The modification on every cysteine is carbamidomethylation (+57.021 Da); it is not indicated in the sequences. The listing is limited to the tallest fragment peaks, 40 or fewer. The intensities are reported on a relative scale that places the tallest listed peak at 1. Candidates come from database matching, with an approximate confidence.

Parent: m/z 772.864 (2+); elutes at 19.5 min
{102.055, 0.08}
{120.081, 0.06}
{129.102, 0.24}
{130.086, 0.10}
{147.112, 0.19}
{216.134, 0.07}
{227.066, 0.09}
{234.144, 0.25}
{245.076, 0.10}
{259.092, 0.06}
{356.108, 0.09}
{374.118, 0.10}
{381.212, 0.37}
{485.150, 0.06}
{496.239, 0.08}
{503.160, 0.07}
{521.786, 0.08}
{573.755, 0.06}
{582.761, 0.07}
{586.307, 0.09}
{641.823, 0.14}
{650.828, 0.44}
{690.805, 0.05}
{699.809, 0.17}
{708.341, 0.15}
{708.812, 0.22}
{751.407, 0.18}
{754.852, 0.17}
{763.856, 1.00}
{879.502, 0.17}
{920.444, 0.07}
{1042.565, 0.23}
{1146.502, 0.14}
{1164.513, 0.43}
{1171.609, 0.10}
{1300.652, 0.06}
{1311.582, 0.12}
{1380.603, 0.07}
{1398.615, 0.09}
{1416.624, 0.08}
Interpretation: EDEEYKRVDFSK 99%
Mods: none
Chemical formula: C67H101N17O25
Bonds covered: 10 of 11
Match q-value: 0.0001
Protein match: Acetyl-CoA acetyltransferase, mitochondrial (ACAT1, P24752)
Residues: 252-263
Organism: Homo sapiens
Observed mass: 1543.713 Da
Order taken from the database: R7-V8
Peak identities:
| m/z | ion |
|---|---|
| 147.112 | y1 |
| 234.144 | y2 |
| 381.212 | y3 |
| 496.239 | y4 |
| 751.407 | y6 |
| 879.502 | y7 |
| 1042.565 | y8 |
| 521.786 | y8^2+ |
| 1171.609 | y9 |
| 586.307 | y9^2+ |
| 1300.652 | y10 |
| 650.828 | y10^2+ |
| 708.341 | y11^2+ |
| 245.076 | b2 |
| 374.118 | b3 |
| 503.160 | b4 |
| 1164.513 | b9 |
| 582.761 | b9^2+ |
| 1311.582 | b10 |
| 1398.615 | b11 |
| 699.809 | b11^2+ |
| 129.102 | y1-H2O |
| 130.086 | y1-NH3 |
| 216.134 | y2-H2O |
| 641.823 | y10-H2O^2+ |
| 227.066 | b2-H2O |
| 356.108 | b3-H2O |
| 485.150 | b4-H2O |
| 1146.502 | b9-H2O |
| 573.755 | b9-H2O^2+ |
| 1380.603 | b11-H2O |
| 690.805 | b11-H2O^2+ |
| 102.055 | a1 |
| 763.856 | p-H2O^2+ |
| 259.092 | int(EE) |
| 120.081 | immonium F |

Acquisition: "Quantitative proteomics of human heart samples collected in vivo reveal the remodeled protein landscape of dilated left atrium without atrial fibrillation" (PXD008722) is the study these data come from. The sample material stems from Homo sapiens. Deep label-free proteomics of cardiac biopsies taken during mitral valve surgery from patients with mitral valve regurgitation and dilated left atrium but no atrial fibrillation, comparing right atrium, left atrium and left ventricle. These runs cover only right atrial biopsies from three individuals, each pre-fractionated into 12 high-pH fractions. The sample: material: right atrium biopsy; clinical group: mitral valve regurgitation; fraction: 12. Cleaved with trypsin. Acquired on Q Exactive with HCD.